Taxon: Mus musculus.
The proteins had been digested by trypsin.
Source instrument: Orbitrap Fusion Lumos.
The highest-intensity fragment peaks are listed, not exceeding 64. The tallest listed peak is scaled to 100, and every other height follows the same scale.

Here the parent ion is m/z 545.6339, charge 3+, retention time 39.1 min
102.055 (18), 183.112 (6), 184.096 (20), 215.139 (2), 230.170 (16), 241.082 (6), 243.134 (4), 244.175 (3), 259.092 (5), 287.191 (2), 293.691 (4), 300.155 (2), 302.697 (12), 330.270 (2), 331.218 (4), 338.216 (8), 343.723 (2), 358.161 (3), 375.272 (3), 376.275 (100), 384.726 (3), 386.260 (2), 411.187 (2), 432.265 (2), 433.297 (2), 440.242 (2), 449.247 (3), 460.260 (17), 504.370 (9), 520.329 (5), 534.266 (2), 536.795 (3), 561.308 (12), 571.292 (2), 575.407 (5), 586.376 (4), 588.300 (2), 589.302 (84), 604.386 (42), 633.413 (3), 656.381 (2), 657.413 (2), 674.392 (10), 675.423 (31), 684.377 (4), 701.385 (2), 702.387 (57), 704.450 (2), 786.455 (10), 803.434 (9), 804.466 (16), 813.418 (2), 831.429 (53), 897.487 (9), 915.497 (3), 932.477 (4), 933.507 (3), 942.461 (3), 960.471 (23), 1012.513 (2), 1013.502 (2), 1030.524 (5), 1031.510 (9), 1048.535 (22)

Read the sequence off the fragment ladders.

The precursor, m/z 545.6339 with charge state 3+, has neutral mass 1633.880 Da.

Start at 19.018 (water plus a proton) and follow the y series from the C-terminus:
y1 376.275: +357.257 = K(+229.16)
y(n) 604.386: +228.111 = a gap that could be D + L/I, or E + V, or M + P
y(n) 675.423: +71.037 = A
y(n) 804.466: +129.043 = E
y(n) 933.507: +129.041 = E
Step from the final y ion to the whole peptide (MH+): 701.38 = residues not identified by this step

b fragments, read from the N-terminus, starting with one proton (1.007):
b1 331.218: +330.211 = T with the terminal +229.16
b2 460.260: +129.042 = E
b3 589.302: +129.042 = E
b4 702.387: +113.085 = L/I
b5 831.429: +129.042 = E
b6 960.471: +129.042 = E
b7 1031.510: +71.039 = A
MH+ - H2O - last b ion: 585.37 = residues not identified by this step

What the steps support is [TMT6plex]-TEELEEA[228.111]K[TMT6plex]; they leave the rest open. Each L may be isoleucine.

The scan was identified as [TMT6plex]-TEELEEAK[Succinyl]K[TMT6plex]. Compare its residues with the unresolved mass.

K[Succinyl] accounts for the 228.111 gap (calc. 228.111).
Whole peptide: calculated 1633.882 Da, measured 1633.880.

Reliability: good
Ion assignments: 102.055 immonium E; 215.139 internal EL-28; 230.170 intact tag; 241.082 internal EE-18; 243.134 internal EL; 259.092 internal EE; 300.155 internal AK[Succinyl]; 302.697 y2(2+); 331.218 b1; 338.216 y3(2+); 376.275 y1; 432.265 a2; 460.260 b2; 561.308 a3; 571.292 b3-18; 586.376 y2-18; 589.302 b3; 604.386 y2; 657.413 y3-18; 674.392 a4; 675.423 y3; 684.377 b4-18; 702.387 b4; 786.455 y4-18; 803.434 a5; 804.466 y4; 813.418 b5-18; 831.429 b5; 915.497 y5-18; 932.477 a6; 933.507 y5; 942.461 b6-18; 960.471 b6; 1013.502 b7-18; 1031.510 b7